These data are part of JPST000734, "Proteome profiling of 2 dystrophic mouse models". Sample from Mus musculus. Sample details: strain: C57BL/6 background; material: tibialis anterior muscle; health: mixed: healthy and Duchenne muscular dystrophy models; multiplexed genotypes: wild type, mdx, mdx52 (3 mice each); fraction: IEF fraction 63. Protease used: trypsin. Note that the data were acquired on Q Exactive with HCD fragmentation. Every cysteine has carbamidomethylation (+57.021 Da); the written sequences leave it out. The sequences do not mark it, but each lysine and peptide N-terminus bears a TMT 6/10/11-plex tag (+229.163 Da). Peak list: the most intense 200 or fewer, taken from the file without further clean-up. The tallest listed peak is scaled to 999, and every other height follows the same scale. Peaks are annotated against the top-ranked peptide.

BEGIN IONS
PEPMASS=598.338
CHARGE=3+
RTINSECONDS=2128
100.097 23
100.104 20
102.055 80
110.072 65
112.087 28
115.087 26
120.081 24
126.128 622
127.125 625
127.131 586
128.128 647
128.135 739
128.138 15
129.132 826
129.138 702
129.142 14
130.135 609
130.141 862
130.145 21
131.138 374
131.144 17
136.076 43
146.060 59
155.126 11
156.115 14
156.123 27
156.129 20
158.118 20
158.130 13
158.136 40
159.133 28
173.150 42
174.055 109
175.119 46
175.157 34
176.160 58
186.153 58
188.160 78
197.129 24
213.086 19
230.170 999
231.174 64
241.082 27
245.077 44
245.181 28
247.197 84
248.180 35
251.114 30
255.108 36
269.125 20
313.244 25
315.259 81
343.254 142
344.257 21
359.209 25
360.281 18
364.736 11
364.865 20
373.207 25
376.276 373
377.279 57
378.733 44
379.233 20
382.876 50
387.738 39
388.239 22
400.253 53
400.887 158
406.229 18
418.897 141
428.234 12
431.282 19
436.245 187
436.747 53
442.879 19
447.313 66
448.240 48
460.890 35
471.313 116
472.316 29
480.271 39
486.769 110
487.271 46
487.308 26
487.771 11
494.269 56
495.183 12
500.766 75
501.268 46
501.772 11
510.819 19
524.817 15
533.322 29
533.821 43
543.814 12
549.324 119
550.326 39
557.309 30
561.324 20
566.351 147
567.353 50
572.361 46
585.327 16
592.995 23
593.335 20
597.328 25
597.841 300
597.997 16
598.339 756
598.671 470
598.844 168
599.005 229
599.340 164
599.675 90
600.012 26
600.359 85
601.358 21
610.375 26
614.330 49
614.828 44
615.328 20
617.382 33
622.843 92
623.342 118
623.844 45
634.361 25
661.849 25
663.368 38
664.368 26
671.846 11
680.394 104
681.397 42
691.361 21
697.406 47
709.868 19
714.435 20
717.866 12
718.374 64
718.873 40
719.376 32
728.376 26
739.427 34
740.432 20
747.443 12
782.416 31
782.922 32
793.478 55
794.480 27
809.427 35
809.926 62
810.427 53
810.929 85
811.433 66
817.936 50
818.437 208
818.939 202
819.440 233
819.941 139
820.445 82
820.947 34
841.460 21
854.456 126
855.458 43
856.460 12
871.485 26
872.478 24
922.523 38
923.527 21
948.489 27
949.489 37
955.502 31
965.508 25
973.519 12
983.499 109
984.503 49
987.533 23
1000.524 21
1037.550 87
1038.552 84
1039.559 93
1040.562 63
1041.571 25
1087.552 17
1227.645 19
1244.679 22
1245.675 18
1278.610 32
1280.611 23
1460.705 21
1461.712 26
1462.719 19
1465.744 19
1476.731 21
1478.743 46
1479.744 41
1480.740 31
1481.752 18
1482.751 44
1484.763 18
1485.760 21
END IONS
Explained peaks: [(230.170, "whole tag"), (130.141, "reporter"), (129.132, "reporter"), (598.339, "precursor³⁺"), (128.135, "reporter"), (129.138, "reporter"), (128.128, "reporter"), (127.125, "reporter"), (126.128, "reporter"), (130.135, "reporter"), (127.131, "reporter"), (598.671, "precursor³⁺ M+1"), (131.138, "reporter"), (376.276, "y1"), (599.005, "precursor³⁺ M+2"), (436.245, "b5²⁺"), (599.340, "precursor³⁺ M+3"), (566.351, "y2"), (343.254, "b1"), (854.456, "b5-NH3"), (549.324, "y2-NH3"), (471.313, "b2"), (983.499, "b6-NH3"), (680.394, "y3"), (1039.559, "y6 M+2"), (1037.550, "y6"), (600.359, "b3"), (1038.552, "y6 M+1"), (315.259, "a1"), (102.055, "immonium E"), (500.766, "b6²⁺"), (231.174, "whole tag M+1"), (1040.562, "y6 M+3"), (377.279, "y1 M+1"), (793.478, "y4"), (436.747, "b5²⁺ M+1"), (567.353, "y2 M+1"), (614.330, "b8²⁺"), (984.503, "b6-NH3 M+1"), (572.361, "a3"), (501.268, "b6²⁺ M+1"), (378.733, "b4²⁺"), (614.828, "b8²⁺ M+1"), (855.458, "b5-NH3 M+1"), (681.397, "y3 M+1"), (550.326, "y2-NH3 M+1"), (663.368, "y3-NH3"), (922.523, "y5"), (739.427, "b4-NH3"), (557.309, "b7²⁺"), (472.316, "b2 M+1"), (112.087, "immonium R-NH3"), (794.480, "y4 M+1"), (871.485, "b5"), (664.368, "y3-NH3 M+1"), (661.849, "y8²⁺"), (344.257, "b1 M+1"), (601.358, "b3 M+1"), (1000.524, "b6"), (923.527, "y5 M+1"), (130.145, "reporter"), (379.233, "b4²⁺ M+1"), (740.432, "b4-NH3 M+1"), (615.328, "b8²⁺ M+2"), (1227.645, "b8"), (131.144, "reporter"), (128.138, "reporter"), (129.142, "reporter"), (856.460, "b5-NH3 M+2"), (501.772, "b6²⁺ M+2")]
Peptide call: IQERDELNW(kyn)K, 90%
Mods: oxidation to kynurenine on W9 | Molecular formula: C73[13C]8H131N19[15N]2O24 | Share of listed intensity explained: 69% | Bond coverage: 9 of 9 | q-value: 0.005 | Protein: Alpha-2-macroglobulin receptor-associated protein (Lrpap1, P55302) | Taxon: Mus musculus